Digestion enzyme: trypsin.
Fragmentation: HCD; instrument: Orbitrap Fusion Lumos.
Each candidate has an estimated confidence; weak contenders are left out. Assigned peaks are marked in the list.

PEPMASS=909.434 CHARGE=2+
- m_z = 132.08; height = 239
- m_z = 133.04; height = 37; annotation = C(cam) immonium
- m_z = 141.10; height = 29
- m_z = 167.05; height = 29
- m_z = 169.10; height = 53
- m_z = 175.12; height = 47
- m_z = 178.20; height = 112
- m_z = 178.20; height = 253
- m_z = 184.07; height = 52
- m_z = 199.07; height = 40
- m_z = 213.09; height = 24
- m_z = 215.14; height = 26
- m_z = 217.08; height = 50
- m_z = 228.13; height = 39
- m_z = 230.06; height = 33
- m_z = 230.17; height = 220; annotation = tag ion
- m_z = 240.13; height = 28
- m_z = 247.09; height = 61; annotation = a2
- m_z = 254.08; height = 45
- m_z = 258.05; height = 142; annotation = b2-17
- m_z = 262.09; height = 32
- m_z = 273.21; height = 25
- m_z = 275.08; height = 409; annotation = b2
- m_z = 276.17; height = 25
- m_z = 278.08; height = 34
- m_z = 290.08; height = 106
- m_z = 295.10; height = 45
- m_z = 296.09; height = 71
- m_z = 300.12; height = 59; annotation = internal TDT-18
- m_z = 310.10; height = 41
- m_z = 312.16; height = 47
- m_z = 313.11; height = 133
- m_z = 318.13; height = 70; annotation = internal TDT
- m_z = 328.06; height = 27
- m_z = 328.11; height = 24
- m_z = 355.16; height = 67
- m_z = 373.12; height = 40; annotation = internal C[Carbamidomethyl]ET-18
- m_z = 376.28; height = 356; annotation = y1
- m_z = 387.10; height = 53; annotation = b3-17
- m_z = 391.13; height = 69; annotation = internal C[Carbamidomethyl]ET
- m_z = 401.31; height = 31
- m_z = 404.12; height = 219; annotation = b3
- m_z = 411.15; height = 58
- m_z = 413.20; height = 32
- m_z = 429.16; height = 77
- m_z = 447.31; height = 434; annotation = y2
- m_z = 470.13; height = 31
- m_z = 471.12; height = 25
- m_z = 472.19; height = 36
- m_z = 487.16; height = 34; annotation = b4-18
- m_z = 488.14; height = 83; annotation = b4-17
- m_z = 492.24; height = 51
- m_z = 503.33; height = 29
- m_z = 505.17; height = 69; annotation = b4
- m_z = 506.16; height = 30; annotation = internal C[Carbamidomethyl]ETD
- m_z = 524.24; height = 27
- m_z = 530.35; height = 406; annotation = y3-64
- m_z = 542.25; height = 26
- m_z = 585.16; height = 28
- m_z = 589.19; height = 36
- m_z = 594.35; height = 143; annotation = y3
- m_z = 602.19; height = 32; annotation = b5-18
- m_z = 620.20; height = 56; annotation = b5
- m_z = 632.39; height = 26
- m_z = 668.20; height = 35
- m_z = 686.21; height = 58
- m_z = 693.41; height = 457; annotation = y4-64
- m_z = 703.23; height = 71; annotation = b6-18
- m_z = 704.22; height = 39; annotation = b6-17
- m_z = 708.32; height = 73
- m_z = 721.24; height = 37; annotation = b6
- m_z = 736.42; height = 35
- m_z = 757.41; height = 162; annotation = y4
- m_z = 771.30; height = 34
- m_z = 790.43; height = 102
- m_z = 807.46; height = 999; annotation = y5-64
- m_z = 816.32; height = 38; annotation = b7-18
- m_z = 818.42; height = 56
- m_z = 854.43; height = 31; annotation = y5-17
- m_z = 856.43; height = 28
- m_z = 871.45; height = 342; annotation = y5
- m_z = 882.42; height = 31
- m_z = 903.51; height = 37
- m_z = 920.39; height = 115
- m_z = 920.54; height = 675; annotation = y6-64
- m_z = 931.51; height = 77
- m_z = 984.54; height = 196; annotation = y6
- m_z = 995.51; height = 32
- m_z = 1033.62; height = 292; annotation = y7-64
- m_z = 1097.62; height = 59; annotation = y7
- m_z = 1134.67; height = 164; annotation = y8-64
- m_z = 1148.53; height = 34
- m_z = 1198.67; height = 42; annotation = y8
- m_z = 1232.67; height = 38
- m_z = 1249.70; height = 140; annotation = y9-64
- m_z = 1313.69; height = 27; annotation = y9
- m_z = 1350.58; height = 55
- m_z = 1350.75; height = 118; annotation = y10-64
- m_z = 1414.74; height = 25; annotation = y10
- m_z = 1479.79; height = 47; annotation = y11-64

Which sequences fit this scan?
NC[Carbamidomethyl]ETDTLINYM[Oxidation]AK[TMT6plex]
ID confidence: confident
Not ruled out: nothing close